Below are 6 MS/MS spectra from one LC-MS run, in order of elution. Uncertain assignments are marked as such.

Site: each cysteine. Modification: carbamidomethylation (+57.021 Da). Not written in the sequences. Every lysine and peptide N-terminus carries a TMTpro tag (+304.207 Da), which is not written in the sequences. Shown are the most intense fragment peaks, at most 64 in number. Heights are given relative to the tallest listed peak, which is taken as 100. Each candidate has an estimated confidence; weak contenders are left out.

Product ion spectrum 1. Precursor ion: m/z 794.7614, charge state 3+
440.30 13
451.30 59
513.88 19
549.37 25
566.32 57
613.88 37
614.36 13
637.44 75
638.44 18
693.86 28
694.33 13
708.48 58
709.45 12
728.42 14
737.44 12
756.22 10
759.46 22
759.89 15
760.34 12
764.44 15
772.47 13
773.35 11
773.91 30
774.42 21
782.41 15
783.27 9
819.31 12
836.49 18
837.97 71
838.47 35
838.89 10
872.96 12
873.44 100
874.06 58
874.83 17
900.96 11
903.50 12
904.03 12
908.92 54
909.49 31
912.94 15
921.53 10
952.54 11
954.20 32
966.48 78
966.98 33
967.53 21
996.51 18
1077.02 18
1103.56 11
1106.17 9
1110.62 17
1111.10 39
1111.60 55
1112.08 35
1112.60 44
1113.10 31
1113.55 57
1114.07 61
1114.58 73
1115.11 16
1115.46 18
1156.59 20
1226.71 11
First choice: KAAFAECCQAADK
Confidence: 0.99
Modified residues: only the fixed ones
Share of listed intensity explained: 44%
Cleavages seen: 10 of 12
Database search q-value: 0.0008
Observed mass: 2381.262 Da
Peptide ends: one end was not made by the enzyme
Annotation:
451.30: y1
566.32: y2
637.44: y3
708.48: y4
836.49: y5
996.51: y6
1156.59: y7
737.44: b1
440.30: b3^2
513.88: b4^2
1226.71: b6
613.88: b6^2
693.86: b7^2
773.91: b8^2
837.97: b9^2
873.44: b10^2
908.92: b11^2
966.48: b12^2
549.37: b5^2 or y2-17
638.44: y3 iso1

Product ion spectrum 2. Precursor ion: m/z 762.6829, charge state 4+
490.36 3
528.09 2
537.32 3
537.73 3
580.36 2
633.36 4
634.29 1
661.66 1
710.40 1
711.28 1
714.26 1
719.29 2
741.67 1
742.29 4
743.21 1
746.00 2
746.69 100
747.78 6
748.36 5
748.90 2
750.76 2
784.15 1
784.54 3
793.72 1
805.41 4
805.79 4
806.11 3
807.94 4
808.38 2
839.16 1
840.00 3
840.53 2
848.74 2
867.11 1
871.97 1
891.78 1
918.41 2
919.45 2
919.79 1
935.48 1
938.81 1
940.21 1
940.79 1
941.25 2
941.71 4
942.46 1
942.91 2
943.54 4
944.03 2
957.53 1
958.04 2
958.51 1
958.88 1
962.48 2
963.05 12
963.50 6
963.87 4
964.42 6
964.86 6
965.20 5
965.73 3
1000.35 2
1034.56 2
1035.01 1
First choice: ELKPTKPM[+15.9949]QFLGDEETVR isolated at M+1
Confidence: 0.90
Modified residues: oxidation on M8
Share of listed intensity explained: 5%
Cleavages seen: 3 of 17
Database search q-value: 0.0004
Observed mass: 3046.702 Da (M+1 peak)
Annotation:
633.36: y5
748.36: y6
805.41: y7
634.29: y5 iso1

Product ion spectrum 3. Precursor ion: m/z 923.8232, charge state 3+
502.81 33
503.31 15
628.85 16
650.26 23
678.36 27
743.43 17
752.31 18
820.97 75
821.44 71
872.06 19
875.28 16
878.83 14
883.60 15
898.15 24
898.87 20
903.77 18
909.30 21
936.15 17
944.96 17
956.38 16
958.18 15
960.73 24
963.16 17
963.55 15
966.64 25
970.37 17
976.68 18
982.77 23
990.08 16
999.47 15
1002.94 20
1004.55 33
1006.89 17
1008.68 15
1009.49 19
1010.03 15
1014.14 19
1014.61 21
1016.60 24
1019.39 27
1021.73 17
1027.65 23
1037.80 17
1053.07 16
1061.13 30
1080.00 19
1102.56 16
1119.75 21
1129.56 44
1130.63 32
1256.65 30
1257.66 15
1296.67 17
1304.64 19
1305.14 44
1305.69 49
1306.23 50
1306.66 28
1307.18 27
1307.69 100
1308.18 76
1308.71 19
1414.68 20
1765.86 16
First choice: FNWYVDGVEVHN[+0.9840]AQTKPR
Confidence: 0.98
Modified residues: deamidation on N12
Share of listed intensity explained: 29%
Cleavages seen: 7 of 17
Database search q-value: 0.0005
Observed mass: 2768.448 Da
Annotation:
1004.55: y6
502.81: y6^2
1119.75: y7
1256.65: y8
628.85: y8^2
678.36: y9^2
820.97: y12^2
878.83: y13^2
1009.49: y15^2
752.31: b3
1014.61: b5
1129.56: b6
1414.68: b9
1765.86: b12
883.60: b12^2
1102.56: y16^2 or y7-17
1130.63: b6 iso1
1257.66: y8 iso1

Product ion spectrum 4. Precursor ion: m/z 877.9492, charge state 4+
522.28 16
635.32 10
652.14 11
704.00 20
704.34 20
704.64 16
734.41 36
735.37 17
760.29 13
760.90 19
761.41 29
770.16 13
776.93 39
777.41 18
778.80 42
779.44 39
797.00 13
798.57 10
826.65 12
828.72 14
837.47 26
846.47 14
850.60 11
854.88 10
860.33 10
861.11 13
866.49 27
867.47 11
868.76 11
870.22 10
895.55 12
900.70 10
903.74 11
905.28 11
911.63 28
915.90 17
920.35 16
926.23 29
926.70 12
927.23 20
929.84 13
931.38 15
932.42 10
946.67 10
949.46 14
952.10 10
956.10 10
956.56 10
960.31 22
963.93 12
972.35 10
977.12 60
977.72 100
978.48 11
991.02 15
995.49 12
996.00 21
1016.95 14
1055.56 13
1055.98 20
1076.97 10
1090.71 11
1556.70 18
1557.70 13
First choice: CGLVPVLAENYKPQQSSGPDPNCVDR
Confidence: 0.90
Modified residues: only the fixed ones
Share of listed intensity explained: 22%
Cleavages seen: 8 of 25
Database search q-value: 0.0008
Observed mass: 3507.768 Da
Annotation:
760.29: y6
972.35: y8
1556.70: y14
778.80: y14^2
995.49: y15^2
1076.97: y16^2
522.28: b2
635.32: b3
734.41: b4
977.12: b12^2
735.37: b4 iso1
1557.70: y14 iso1

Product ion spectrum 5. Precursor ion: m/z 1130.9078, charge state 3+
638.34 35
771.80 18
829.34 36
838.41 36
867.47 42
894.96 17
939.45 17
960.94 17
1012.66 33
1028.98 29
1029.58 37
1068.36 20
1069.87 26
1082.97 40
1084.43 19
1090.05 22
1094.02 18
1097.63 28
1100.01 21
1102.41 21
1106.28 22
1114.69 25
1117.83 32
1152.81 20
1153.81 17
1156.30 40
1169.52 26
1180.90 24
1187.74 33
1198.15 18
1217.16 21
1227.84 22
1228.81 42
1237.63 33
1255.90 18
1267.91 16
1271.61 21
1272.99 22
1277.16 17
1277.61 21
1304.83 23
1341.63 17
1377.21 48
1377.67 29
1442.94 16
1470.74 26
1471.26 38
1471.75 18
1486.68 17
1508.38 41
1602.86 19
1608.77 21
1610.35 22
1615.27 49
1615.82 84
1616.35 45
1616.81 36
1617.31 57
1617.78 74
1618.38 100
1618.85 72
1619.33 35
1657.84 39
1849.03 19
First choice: AFN[+0.9840]AETFTFHADMCTLSEKEK
Confidence: 0.98
Modified residues: deamidation on N3
Share of listed intensity explained: 33%
Cleavages seen: 14 of 20
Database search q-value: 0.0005
Observed mass: 3389.702 Da
Annotation:
1012.66: y3
1228.81: y5
1442.94: y7
1602.86: y8
867.47: y9^2
1849.03: y10
960.94: y11^2
1028.98: y12^2
1102.41: y13^2
1277.61: y16^2
1377.21: y18^2
1508.38: y20^2
638.34: b3
838.41: b5
939.45: b6
1187.74: b8
771.80: b11^2
1657.84: b12
829.34: b12^2
1470.74: b20^2
1169.52: b8-18
894.96: b13^2 or y17^3
1341.63: y17^2 or y6

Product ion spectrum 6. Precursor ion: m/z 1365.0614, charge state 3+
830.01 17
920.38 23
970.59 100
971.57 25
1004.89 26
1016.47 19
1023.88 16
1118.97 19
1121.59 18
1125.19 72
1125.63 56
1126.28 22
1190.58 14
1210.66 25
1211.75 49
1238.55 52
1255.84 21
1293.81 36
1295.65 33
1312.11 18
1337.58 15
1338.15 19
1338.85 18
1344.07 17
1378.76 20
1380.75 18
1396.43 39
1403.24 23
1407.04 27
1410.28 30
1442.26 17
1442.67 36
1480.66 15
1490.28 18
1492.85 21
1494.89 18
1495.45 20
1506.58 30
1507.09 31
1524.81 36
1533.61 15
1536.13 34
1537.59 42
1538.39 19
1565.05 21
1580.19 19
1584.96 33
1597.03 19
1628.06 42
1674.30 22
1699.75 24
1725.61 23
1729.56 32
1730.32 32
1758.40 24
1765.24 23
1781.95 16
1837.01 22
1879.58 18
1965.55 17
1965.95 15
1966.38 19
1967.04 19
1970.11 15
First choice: DVLFLKDCVGAEVENACANPAPGSVILLENLR isolated at M+1
Confidence: 0.15
Runners-up: DVLFLKDCVGAEVEN[+0.9840]ACANPAPGSVILLENLR (0.10)
Observed mass: 4092.162 Da (M+1 peak)
Annotation (first sequence):
1210.66: y11
1378.76: y13
1492.85: y14
1490.28: b22^2
1837.01: y31^2 or b29-18^2

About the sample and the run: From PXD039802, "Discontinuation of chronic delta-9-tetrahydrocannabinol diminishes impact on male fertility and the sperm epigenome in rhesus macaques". The sample material stems from Macaca mulatta. Sample conditions: run type: fraction series; material: seminal fluid; mixed conditions: pre-THC, moderate THC, heavy THC and post-discontinuation samples plus pooled reference. Protein digestion was performed with trypsin. MS instrument: Orbitrap Fusion. The fragment scans are low resolution (about ±0.5 m/z).